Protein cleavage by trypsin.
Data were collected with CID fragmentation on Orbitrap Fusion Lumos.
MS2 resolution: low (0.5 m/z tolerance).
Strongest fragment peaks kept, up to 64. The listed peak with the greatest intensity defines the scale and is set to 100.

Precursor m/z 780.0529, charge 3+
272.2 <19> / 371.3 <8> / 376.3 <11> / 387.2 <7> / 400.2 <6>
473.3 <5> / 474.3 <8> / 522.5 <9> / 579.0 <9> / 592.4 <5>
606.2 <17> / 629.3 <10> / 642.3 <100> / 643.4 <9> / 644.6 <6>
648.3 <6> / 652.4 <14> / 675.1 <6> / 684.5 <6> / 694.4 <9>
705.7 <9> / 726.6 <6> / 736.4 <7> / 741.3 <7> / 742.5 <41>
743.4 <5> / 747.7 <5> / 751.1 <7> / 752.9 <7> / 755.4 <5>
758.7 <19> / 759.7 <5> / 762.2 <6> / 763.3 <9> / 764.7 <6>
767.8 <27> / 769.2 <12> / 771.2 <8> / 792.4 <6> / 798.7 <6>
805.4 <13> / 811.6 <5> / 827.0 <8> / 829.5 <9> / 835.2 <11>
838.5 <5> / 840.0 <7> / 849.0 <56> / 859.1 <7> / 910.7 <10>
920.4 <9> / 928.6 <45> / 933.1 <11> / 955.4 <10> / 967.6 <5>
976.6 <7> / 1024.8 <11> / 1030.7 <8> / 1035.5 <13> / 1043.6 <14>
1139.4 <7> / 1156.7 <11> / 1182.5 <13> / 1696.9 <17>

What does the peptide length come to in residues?
19 amino acid residues.

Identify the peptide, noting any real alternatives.
(+229.16)-AVTQISVDLM(+15.99)DDYPASDPR
Posterior probability: 99%

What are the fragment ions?
272.2 (y2+), 387.2 (y3+), 400.2 (b2+), 473.3 (a3+), 474.3 (y4+), 522.5 (b8++), 579.0 (b9++), 629.3 (b4+), 642.3 (y6+), 643.4 (y6+ M+1), 648.3 (y11++), 652.4 (b10++), 705.7 (y12++), 742.5 (b5+), 743.4 (b5+ M+1), 755.4 (y13++), 767.8 (b12++), 798.7 (y14++), 805.4 (y7+), 811.6 (b6-H2O+), 829.5 (b6+), 840.0 (b13-H2O++), 849.0 (b13++), 920.4 (y8+), 928.6 (b7+), 933.1 (b15++), 967.6 (b16-H2O++), 976.6 (b16++), 1035.5 (y9+), 1043.6 (b8+), 1156.7 (b9+), 1182.5 (y10+), 1696.9 (b13+)

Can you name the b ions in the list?
b2, b4, b5, b6, b7, b8, b9, b10, b12, b13, b15 and b16.

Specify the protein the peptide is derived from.
Nuclear pore complex protein Nup133 (NUP133, Q8WUM0), residues 560 to 578.